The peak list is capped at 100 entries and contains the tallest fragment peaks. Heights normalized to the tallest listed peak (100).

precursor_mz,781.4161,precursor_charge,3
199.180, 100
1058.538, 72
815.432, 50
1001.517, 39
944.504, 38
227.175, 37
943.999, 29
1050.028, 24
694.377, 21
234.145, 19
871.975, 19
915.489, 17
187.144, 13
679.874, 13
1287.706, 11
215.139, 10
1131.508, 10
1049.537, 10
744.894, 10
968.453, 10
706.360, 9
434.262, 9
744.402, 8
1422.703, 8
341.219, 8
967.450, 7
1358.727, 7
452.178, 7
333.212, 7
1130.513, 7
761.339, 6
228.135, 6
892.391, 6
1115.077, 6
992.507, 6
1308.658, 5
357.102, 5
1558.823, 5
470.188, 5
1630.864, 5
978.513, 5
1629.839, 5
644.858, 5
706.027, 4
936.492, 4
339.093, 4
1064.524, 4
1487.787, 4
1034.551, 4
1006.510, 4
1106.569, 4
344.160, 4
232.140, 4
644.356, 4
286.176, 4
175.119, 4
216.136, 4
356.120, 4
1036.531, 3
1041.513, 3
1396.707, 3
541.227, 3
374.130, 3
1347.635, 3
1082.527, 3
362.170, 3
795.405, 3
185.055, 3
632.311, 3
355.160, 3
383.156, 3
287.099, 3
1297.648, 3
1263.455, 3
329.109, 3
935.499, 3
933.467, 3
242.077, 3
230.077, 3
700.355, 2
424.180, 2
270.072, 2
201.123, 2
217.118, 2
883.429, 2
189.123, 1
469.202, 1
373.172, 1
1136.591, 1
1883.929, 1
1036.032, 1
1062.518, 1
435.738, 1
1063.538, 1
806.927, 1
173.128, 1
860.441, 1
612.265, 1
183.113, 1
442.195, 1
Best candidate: IINN(deam)GSIAAEAPRPGSVPYTVSK
Probability: 0.98
Alternative assignments: -
Formula: C103H168N28O34 | Theoretical neutral mass: 2341.2278 Da | Mass error: -0.6 ppm | Bonds covered: 16 of 22 | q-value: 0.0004 | From protein: Short-chain dehydrogenase/reductase SDR (Pden_2754, A1B5P4) | Protein's organism: Paracoccus denitrificans | Observed mass: 2341.226 Da
Peak labels: {"173.128": "internal SI-CO", "183.113": "internal SI-H2O", "199.180": "a2", "201.123": "internal SI", "216.136": "y2-H2O", "217.118": "y2-NH3", "227.175": "b2", "228.135": "internal IN", "230.077": "internal NN(deam)", "234.145": "y2", "287.099": "internal NN(deam)G", "333.212": "y3", "341.219": "b3", "344.160": "internal PYT-H2O", "362.170": "internal PYT", "373.172": "internal N(deam)GSI", "374.130": "internal NN(deam)GS", "434.262": "y4", "644.356": "y12^2", "644.858": "y12^2 isotope", "679.874": "y13^2", "694.377": "y6", "706.027": "y21^3", "706.360": "y21^3 isotope", "744.402": "y14^2", "806.927": "y16-NH3^2", "815.432": "y16^2", "871.975": "y17^2", "915.489": "y18^2", "943.999": "y19^2", "944.504": "y19^2 isotope", "992.507": "y20-H2O^2", "1001.517": "y20^2", "1034.551": "y10", "1049.537": "y21-H2O^2", "1050.028": "y21-NH3^2", "1058.538": "y21^2", "1106.569": "y22-NH3^2", "1115.077": "y22^2", "1287.706": "y12", "1487.787": "y14", "1558.823": "y15", "1630.864": "b17-H2O"}

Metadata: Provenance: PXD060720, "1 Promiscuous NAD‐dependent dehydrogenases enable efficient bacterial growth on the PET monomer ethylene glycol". Sample: Paracoccus denitrificans SD1. Sample details: material: cells. Proteins were cut into peptides with trypsin. Acquisition details: instrument Orbitrap Exploris 480, fragmentation HCD.